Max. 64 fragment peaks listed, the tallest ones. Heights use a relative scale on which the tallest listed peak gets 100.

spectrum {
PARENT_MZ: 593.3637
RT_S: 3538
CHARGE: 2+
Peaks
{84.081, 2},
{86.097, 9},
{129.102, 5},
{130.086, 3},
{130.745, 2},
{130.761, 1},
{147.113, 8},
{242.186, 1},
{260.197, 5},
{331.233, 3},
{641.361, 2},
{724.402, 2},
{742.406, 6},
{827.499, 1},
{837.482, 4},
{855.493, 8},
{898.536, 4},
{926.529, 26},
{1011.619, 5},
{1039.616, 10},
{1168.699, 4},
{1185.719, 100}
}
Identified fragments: [(84.081, "imm K-NH3"), (86.097, "imm L/I"), (129.102, "y(1)-H2O"), (130.086, "y(1)-NH3"), (147.113, "y(1)"), (242.186, "y(2)-H2O"), (260.197, "y(2)"), (331.233, "y(3)"), (641.361, "b(5)"), (724.402, "b(6)-H2O"), (742.406, "b(6)"), (827.499, "a(7)"), (837.482, "b(7)-H2O"), (855.493, "b(7)"), (898.536, "a(8)"), (926.529, "b(8)"), (1011.619, "a(9)"), (1039.616, "b(9)"), (1185.719, "prec")]
Assignment: RIIEETLALK
Confidence: 99%
Alternatives: none in contention
Elemental formula: C53H96N14O16 | Precursor error: -0.0 ppm | Cleavages seen: 5 of 9 | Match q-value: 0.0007 | Source protein: Actin-related protein 2/3 complex subunit 2 (ARPC2, O15144) | Species: Homo sapiens | Precursor neutral mass: 1184.713 Da

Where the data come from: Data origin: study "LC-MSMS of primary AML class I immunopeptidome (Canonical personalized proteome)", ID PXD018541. Material from Homo sapiens was analysed. Experimental condition: material: leukemic blasts; clinical group: acute myeloid leukemia; extract: MHC class I peptides. The peptides were not produced by a protease digestion step. MS/MS acquired on Q Exactive HF.